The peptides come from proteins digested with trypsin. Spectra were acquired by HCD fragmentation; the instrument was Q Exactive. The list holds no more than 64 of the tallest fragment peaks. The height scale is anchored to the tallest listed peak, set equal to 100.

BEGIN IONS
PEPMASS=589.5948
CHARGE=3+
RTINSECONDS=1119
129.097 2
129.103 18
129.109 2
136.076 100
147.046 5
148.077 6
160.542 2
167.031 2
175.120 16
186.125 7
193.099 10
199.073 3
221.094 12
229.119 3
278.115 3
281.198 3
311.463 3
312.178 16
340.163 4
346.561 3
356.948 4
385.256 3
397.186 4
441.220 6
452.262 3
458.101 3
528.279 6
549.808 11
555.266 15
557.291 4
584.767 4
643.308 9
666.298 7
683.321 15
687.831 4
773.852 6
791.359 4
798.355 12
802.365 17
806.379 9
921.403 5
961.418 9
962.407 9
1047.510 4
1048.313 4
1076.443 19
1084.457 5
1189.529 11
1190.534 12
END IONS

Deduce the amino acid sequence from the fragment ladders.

For the precursor at m/z 589.5948 in charge state 3+, the neutral mass is 1765.763 Da.

y series | from C-terminus | start H2O + H+ (19.018):
y1 175.120: +156.102 = R
y2 312.178: +137.058 = H
y3 441.220: +129.042 = E
y4 555.266: +114.046 = N
y5 683.321: +128.055 = Q
y6 798.355: +115.034 = D
y7 961.418: +163.063 = Y
y8 1076.443: +115.025 = D
y9 1189.529: +113.086 = L/I
From the last y ion to the whole peptide (MH+): 577.24 = residues left unassigned

For the b series, read from the N-terminus and start from a proton (1.007):
b2 221.094: +220.087 = possibly G + Y
b3 278.115: +57.021 = G
b? 806.379: +528.264 = residues left unassigned
b? 1084.457: +278.078 = possibly D + Y, or M + M(+15.99)

Between the cleavages of b 278.115 and y 1189.529, by the precursor mass: 300.13 = possibly H + Y, or N + W

Sequence with mass gaps: [gap 220.087]G[gap 300.13]LDYDQNEHR. Each L may be isoleucine.

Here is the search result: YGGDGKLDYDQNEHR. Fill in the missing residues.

The gap of 220.087 is YG, calculated 220.085.
The gap of 300.13 is DGK, calculated 300.143.
Total: 1765.766 Da calculated, 1765.763 Da from the precursor.

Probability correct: 0.99
Interpreted peaks: 175.120 y1, 312.178 y2, 441.220 y3, 555.266 y4, 683.321 y5, 798.355 y6, 961.418 y7, 1076.443 y8, 1189.529 y9, 687.831 y11^2+, 773.852 y13^2+, 802.365 y14^2+, 221.094 b2, 278.115 b3, 806.379 b8, 1084.457 b10, 148.077 y2-NH3^2+, 666.298 y5-NH3, 193.099 a2, 186.125 internal GK, 229.119 internal LD, 136.076 Imm-Y, 1190.534 y9 13C